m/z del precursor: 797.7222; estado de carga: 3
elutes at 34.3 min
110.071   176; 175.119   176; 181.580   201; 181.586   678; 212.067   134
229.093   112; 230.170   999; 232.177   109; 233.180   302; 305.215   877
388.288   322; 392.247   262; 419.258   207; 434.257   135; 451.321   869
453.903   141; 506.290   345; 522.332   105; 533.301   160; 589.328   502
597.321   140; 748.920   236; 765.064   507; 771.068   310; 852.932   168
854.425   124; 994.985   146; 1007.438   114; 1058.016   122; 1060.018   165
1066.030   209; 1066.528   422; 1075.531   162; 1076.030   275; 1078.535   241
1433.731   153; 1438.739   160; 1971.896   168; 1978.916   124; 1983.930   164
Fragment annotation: y1 (451.321), y3^2 (522.332), y8^2 (852.932), b1 (392.247), b2 (506.290), b3-H3PO4 (589.328), b6-H3PO4 (1007.438), parent-H3PO4^3 (765.064), tag ion (305.215)
Possible sequences: {"(+304.21)-SNT(+79.97)C(+57.02)EENEC(+57.02)K(+304.21)K(+304.21)": "99%"}
Share of listed intensity explained: 34% | From protein: Trs120/TRAPPC9 first Ig-like domain-containing protein (PF3D7_0719900, Q8IBQ3) | Taxon: Plasmodium falciparum | Precursor neutral mass: 2390.145 Da | Stretches of unproven order: C4-E8, C9-K10

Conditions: Derived from Plasmodium falciparum 3D7. Recorded for this sample: strain: 3D7; material: schizonts; treatment: compound 2 for 2 h then washout for 15 min; extract: phosphopeptides (SMOAC TiO2 and Fe-NTA), high pH reversed-phase fraction; tmt mix: PKG-GFP control, pkg T695A and pkg T695E lines (rapamycin treated), 3 biological x 2 technical replicates; fraction: 4. Proteins were cut into peptides with trypsin. The measurements used Orbitrap Eclipse as the mass spectrometer and HCD for fragmentation.